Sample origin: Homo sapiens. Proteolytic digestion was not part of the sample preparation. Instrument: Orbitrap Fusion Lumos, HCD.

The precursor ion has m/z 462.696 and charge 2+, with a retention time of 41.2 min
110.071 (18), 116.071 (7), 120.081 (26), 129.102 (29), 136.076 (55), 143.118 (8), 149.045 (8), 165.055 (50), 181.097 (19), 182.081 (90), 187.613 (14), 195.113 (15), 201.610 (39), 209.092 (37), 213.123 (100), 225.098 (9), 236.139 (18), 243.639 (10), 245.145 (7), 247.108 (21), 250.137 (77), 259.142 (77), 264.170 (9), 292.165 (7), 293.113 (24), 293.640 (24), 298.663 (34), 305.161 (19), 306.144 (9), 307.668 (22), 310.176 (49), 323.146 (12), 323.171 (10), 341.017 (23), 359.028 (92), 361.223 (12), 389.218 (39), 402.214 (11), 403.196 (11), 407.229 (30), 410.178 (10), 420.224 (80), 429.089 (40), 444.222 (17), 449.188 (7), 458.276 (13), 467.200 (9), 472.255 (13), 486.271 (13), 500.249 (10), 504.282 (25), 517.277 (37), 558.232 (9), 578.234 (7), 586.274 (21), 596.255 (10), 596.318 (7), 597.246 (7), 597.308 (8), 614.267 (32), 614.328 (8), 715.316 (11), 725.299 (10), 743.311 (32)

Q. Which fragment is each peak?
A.
m/z 182.081: y1 +Y
m/z 323.146: b3 +GQH
m/z 410.178: b4 +S
m/z 467.200: b5 +G
m/z 614.267: b6 +F
m/z 743.311: b7 +E
m/z 293.113: y2-H2O
m/z 449.188: b5-H2O
m/z 225.098: b5-H2O++
m/z 596.255: b6-H2O
m/z 597.246: b6-NH3
m/z 725.299: b7-H2O
m/z 586.274: a6
m/z 715.316: a7
m/z 110.071: immonium H
m/z 120.081: immonium F
m/z 136.076: immonium Y

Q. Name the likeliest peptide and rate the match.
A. {"GQHSGFEY": "almost certain"}

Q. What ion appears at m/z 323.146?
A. Identity of m/z 323.146: b3 - the first 3 residues (GQH), charge 1+.